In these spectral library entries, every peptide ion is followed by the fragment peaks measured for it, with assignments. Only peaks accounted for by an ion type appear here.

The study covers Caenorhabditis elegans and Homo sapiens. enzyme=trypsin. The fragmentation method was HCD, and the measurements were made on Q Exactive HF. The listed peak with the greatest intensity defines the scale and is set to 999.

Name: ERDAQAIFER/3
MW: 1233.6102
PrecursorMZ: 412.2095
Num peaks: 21
86.096 999 imm. L/I
88.039 77 imm. D
101.071 222 imm. Q
102.055 73 a(1)
112.087 59 imm. R-NH3
120.081 641 imm. F
158.092 86 y(1)-NH3
175.119 683 y(1)
269.124 55 b(2)-NH3
304.160 96 y(2)
401.176 55 b(3)
451.229 555 y(3)
454.201 48 b(4)-H2O
471.229 56 int(RDAQ)
472.216 70 b(4)
564.314 149 y(4)
600.273 151 b(5)
635.347 112 y(5)
643.314 156 a(6)
654.282 46 b(6)-NH3
671.309 162 b(6)
How sure: 99%

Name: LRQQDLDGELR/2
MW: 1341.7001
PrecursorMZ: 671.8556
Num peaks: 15
101.071 181 imm. Q
102.055 301 imm. E
112.087 110 imm. R-NH3
158.091 149 y(1)-NH3
175.118 999 y(1)
253.166 273 b(2)-NH3
270.193 164 b(2)
288.203 980 y(2)
474.266 602 y(4)
641.335 353 b(5)
702.374 282 y(6)
869.450 434 b(7)
1055.525 371 b(9)
1056.507 238 y(9)-NH3
1073.511 120 y(9)
How sure: 99%